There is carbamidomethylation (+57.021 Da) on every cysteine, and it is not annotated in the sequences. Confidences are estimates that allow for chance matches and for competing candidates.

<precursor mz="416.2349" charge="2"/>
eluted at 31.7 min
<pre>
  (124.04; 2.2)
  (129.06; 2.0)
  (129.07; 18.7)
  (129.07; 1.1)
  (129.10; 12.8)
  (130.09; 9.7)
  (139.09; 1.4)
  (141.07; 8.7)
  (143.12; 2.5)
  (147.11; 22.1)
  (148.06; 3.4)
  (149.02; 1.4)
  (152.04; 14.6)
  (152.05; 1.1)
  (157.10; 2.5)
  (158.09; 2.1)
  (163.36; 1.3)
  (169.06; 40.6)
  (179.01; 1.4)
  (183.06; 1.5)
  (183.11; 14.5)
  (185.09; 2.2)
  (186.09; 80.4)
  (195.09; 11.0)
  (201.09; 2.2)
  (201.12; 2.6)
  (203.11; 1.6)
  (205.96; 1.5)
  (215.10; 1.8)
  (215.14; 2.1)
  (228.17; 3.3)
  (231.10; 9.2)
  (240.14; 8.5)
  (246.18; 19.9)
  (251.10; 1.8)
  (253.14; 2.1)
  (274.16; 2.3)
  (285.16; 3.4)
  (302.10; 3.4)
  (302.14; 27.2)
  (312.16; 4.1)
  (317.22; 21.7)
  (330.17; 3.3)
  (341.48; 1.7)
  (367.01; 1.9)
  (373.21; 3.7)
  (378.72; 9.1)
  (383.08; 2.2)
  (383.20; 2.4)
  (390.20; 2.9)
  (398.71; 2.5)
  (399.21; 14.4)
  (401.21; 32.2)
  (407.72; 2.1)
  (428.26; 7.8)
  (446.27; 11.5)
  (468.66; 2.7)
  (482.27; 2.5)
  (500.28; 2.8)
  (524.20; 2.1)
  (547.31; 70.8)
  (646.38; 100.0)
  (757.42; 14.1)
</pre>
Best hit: GQVTEAVK, 0.99
Error: +6.6 ppm | Cleavages seen: 6 of 7 | Protein's organism: Homo sapiens | Neutral mass: 830.455 Da
Assigned peaks:
<pre>
  (124.04; 2.2) = unassigned
  (129.06; 2.0) = unassigned
  (129.07; 18.7) = unassigned
  (129.07; 1.1) = unassigned
  (129.10; 12.8) = y1-H2O
  (130.09; 9.7) = y1-NH3
  (139.09; 1.4) = unassigned
  (141.07; 8.7) = unassigned
  (143.12; 2.5) = unassigned
  (147.11; 22.1) = y1
  (148.06; 3.4) = unassigned
  (149.02; 1.4) = unassigned
  (152.04; 14.6) = unassigned
  (152.05; 1.1) = unassigned
  (157.10; 2.5) = unassigned
  (158.09; 2.1) = a2
  (163.36; 1.3) = unassigned
  (169.06; 40.6) = b2-NH3
  (179.01; 1.4) = unassigned
  (183.06; 1.5) = unassigned
  (183.11; 14.5) = internal-VT-H2O
  (185.09; 2.2) = unassigned
  (186.09; 80.4) = b2
  (195.09; 11.0) = unassigned
  (201.09; 2.2) = internal-EA
  (201.12; 2.6) = internal-VT
  (203.11; 1.6) = internal-TE-CO
  (205.96; 1.5) = unassigned
  (215.10; 1.8) = unassigned
  (215.14; 2.1) = unassigned
  (228.17; 3.3) = y2-H2O
  (231.10; 9.2) = internal-TE
  (240.14; 8.5) = unassigned
  (246.18; 19.9) = y2
  (251.10; 1.8) = unassigned
  (253.14; 2.1) = unassigned
  (274.16; 2.3) = y5++
  (285.16; 3.4) = b3
  (302.10; 3.4) = unassigned
  (302.14; 27.2) = internal-TEA
  (312.16; 4.1) = internal-VTE-H2O
  (317.22; 21.7) = y3
  (330.17; 3.3) = internal-VTE
  (341.48; 1.7) = unassigned
  (367.01; 1.9) = unassigned
  (373.21; 3.7) = unassigned
  (378.72; 9.1) = y7-H2O++
  (383.08; 2.2) = unassigned
  (383.20; 2.4) = unassigned
  (390.20; 2.9) = unassigned
  (398.71; 2.5) = unassigned
  (399.21; 14.4) = unassigned
  (401.21; 32.2) = internal-VTEA
  (407.72; 2.1) = precursor-NH3++
  (428.26; 7.8) = y4-H2O
  (446.27; 11.5) = y4
  (468.66; 2.7) = unassigned
  (482.27; 2.5) = unassigned
  (500.28; 2.8) = unassigned
  (524.20; 2.1) = unassigned
  (547.31; 70.8) = y5
  (646.38; 100.0) = y6
  (757.42; 14.1) = y7-NH3
</pre>

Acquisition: The sample analysed here came from Homo sapiens. The data were collected using HCD fragmentation.